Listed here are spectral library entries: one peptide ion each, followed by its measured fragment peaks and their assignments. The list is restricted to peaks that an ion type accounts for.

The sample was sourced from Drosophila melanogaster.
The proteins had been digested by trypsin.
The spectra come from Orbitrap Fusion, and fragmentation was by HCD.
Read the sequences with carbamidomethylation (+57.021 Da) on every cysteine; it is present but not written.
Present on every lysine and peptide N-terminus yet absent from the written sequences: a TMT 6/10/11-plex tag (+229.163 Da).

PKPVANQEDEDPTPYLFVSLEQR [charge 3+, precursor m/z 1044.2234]
peak 120.08 20 imm F
peak 171.11 17 internal VA
peak 175.12 18 y_1
peak 230.17 57 tag ion
peak 233.13 29 internal PY-CO
peak 261.12 41 internal PY
peak 303.18 41 y_2
peak 374.21 40 internal PYL
peak 432.22 14 y_3
peak 440.80 21 b_4²⁺
peak 476.32 15 b_5²⁺
peak 533.34 25 b_6²⁺
peak 597.37 33 b_7²⁺
peak 632.34 23 y_5
peak 684.48 42 b_2
peak 719.41 33 b_9²⁺
peak 719.91 40 b_9²⁺ 13C
peak 731.40 23 y_6
peak 841.45 73 b_11²⁺
peak 878.47 50 y_7
peak 991.56 32 y_8
peak 1154.62 19 y_9
peak 1251.67 100 y_10
peak 1449.77 69 y_12
peak 1681.88 21 b_11
peak 1682.88 36 b_11 13C
Est. probability: 99%

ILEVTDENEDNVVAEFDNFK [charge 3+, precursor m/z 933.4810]
peak 120.08 78 imm F
peak 230.17 97 tag ion
peak 343.26 20 b_1
peak 376.28 100 y_1
peak 523.34 24 y_2
peak 585.38 72 b_3
peak 637.39 38 y_3
peak 684.45 67 b_4
peak 752.42 24 y_4
peak 785.50 45 b_5
peak 899.48 40 y_5
peak 900.52 45 b_6
peak 1001.58 24 a_7
peak 1028.53 36 y_6
peak 1029.57 52 b_7
peak 1099.56 20 y_7
peak 1198.63 44 y_8
peak 1501.74 18 b_11
Est. probability: 90%